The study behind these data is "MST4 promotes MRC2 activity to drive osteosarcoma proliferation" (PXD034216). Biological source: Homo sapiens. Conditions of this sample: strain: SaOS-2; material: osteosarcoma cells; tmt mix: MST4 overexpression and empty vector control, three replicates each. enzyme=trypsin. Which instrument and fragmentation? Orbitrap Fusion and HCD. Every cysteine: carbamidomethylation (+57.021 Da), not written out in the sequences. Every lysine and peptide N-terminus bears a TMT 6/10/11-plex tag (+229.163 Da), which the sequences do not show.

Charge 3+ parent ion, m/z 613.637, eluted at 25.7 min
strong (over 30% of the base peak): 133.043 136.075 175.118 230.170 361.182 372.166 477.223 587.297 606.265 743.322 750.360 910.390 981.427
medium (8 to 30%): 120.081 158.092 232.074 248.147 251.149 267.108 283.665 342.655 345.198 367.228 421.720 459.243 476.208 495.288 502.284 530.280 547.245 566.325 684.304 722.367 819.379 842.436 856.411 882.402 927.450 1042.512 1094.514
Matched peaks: 175.118 = y1, 361.182 = y3, 476.208 = y4, 547.245 = y5, 684.304 = y6, 342.655 = y6²⁺, 367.228 = b1, 495.288 = b2, 248.147 = b2²⁺, 566.325 = b3, 283.665 = b3²⁺, 842.436 = b5, 421.720 = b5²⁺, 1042.512 = b7, 158.092 = y1-NH3, 120.081 = immonium F, 230.170 = intact tag
Call: HQAFEAELHAN[Deamidated]ADR - confident
Calculated mass: 1837.8910 Da
Bonds covered: 10 of 13
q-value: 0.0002
Protein match: Spectrin alpha chain, non-erythrocytic 1 (SPTAN1, Q13813)
Protein positions: 1592-1605
Protein's organism: Homo sapiens
Order taken from the database: F4-E5, A6-E7, A12-D13